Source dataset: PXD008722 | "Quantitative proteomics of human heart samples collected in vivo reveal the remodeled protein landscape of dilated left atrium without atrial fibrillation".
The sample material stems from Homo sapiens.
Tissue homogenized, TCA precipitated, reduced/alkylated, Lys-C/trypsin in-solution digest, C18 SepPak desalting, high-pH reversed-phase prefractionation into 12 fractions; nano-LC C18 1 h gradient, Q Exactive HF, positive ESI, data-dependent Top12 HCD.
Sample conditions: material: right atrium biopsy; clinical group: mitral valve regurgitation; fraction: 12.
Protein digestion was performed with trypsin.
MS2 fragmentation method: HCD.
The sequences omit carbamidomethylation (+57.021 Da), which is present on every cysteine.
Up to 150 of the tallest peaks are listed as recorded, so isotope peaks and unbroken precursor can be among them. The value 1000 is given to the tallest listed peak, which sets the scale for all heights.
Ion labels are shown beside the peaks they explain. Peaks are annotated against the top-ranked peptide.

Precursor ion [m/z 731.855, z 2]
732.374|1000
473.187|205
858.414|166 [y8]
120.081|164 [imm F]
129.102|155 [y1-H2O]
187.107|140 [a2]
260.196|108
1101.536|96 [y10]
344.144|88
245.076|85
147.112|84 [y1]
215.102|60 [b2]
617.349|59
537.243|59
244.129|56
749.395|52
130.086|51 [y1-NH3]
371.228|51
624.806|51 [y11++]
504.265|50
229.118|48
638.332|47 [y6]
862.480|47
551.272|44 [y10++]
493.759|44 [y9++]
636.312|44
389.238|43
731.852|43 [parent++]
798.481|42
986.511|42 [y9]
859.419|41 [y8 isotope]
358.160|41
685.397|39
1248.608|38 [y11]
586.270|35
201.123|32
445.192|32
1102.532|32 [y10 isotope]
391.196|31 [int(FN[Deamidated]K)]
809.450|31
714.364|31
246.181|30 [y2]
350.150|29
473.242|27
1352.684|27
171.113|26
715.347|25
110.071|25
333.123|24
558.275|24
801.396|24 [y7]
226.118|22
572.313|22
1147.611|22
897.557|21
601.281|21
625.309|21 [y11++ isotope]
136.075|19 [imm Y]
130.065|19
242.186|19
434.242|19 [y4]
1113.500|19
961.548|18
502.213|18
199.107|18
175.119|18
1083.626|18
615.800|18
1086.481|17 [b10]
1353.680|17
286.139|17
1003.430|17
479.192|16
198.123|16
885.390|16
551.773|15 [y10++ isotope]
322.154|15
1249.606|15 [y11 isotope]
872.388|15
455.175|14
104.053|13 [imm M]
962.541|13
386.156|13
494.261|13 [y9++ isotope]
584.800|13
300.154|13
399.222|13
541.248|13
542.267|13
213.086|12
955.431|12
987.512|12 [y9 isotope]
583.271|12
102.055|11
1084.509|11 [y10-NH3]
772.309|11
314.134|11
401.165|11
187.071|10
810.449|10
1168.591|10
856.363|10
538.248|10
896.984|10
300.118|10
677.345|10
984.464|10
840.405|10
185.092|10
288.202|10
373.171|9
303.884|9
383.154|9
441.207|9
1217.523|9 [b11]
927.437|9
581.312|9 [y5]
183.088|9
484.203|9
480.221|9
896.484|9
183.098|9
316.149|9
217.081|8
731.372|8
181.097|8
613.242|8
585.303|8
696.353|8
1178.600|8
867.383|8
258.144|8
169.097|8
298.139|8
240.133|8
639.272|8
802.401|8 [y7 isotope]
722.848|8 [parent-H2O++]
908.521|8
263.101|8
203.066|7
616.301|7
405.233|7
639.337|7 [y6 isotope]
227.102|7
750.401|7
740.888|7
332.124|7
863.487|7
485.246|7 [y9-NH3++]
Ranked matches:
1) DVFN[Deamidated]KGYGFGMVK: 0.99
PTMs: deamidation on N4; Molecular formula: C68H99N15O19S; Monoisotopic mass: 1461.6962 Da; Bond coverage: 11 of 12; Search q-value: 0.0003; Source protein: Non-selective voltage-gated ion channel VDAC3 (VDAC3, Q9Y277); Position in protein: 16-28; Protein's organism: Homo sapiens; Residues whose order the peaks leave open: D1-V2